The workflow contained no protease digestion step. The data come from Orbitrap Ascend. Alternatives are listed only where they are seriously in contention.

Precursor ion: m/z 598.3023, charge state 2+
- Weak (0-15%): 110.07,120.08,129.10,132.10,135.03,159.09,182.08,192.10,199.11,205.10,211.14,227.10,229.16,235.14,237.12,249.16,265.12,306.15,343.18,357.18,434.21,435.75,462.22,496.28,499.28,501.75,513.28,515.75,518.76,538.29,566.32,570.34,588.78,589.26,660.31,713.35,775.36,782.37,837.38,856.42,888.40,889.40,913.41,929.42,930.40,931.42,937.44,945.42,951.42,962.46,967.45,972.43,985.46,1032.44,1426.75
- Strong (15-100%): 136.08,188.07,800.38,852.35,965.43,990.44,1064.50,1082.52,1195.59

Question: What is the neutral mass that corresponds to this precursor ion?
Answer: The calculation (m/z − 1.00728) × 2 returns 1194.590 Da.

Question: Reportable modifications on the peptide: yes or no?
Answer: Nope.

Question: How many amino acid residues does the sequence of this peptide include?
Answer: A total of 11 residues.

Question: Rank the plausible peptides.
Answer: LPEDSGTHQVL 0.99

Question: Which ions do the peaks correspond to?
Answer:
110.07 imm H
132.10 y1+
211.14 b2+
837.38 b8+
856.42 y8+
937.44 a9+
965.43 b9+
967.45 y9-H2O+
985.46 y9+
1064.50 b10+
1082.52 y10+